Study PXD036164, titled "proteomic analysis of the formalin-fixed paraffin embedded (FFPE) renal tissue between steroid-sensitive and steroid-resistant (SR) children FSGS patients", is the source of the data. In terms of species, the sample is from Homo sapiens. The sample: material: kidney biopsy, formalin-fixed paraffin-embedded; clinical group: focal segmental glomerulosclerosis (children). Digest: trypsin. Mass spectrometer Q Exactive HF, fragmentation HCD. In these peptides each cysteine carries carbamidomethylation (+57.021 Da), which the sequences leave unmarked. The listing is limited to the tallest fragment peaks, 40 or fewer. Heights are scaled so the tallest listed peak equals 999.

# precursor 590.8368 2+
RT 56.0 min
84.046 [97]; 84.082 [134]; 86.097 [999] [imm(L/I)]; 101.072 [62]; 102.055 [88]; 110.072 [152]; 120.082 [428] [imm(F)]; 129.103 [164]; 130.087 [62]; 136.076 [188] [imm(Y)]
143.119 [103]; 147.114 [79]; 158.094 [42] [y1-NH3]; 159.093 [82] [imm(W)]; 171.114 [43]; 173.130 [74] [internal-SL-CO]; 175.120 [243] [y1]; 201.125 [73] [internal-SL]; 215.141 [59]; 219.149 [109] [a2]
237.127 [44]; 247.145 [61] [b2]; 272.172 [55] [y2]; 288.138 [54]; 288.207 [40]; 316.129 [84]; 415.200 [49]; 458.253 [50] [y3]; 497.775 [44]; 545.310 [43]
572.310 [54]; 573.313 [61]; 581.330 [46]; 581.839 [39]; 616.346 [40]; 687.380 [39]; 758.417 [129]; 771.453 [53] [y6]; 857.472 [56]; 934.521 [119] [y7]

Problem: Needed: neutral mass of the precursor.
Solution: By the relation M = (m/z − 1.00728) × 2, M is 1179.659 Da.

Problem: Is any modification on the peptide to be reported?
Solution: Negative.

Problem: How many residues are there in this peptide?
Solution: Residue count: 9.

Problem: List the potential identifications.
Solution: FVYSLLWPR
Match probability: 0.98

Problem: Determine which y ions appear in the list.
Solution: y1, y2, y3, y6 and y7.

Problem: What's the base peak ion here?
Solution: m/z: 86.097 | Ion: imm(L/I) | Description: the immonium ion of leucine or isoleucine

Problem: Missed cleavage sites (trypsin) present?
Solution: Missed cleavages: none.